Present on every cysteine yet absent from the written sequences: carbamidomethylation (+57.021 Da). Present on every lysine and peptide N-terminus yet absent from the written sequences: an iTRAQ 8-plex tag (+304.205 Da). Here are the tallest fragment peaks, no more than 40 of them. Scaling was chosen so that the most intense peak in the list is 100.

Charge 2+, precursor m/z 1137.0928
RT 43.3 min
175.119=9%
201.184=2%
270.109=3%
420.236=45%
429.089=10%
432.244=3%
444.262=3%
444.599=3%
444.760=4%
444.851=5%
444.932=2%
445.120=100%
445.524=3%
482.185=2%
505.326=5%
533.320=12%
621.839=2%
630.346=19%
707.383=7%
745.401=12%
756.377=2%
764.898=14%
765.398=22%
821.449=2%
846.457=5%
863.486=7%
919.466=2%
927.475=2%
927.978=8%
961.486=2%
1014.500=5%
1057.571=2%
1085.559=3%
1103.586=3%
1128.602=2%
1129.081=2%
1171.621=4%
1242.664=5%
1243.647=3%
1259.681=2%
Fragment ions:
mz,ion
175.12,y1 +R
707.38,y5
863.49,y6 +R
1259.68,y10
630.35,y10++
764.90,y13++ +GPD
927.48,y16++ +LPD
420.24,b1 +D
533.32,b2 +L
745.40,b4 +PD
1014.50,b7 +GPD
846.46,y6-NH3
961.49,y7-NH3
1171.62,y9-NH3
1242.66,y10-NH3
621.84,y10-NH3++
756.38,y13-NH3++
505.33,a2
270.11,internal PDG
482.19,internal PDGPD
765.40,y13++ 13C
1243.65,y10-NH3 13C
Candidate sequences: {"DLPDGPDAPIDRQQYLR": "very strong, 99%"}
Formula: C92[13C]7H157N28[15N]O32 | Calculated mass: 2272.1755 Da | Precursor mass error: -1.9 ppm | Cleavages seen: 7 of 16 | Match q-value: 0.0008 | From protein: Synaptosomal-associated protein 29 (Snap29, F7FPA1) | Position in protein: 30-46 | Neutral mass: 2272.171 Da | Residues the ladder does not order: P3-D4, G5-D7, A8-D11, Q13-L16

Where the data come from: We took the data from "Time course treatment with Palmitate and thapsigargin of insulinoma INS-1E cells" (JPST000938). Source species: Rattus rattus. The sample: material: INS-1E insulinoma cells; strain: INS-1E. Protease for the digest: trypsin. For these measurements the instrument was LTQ Orbitrap Velos and fragmentation was done by HCD.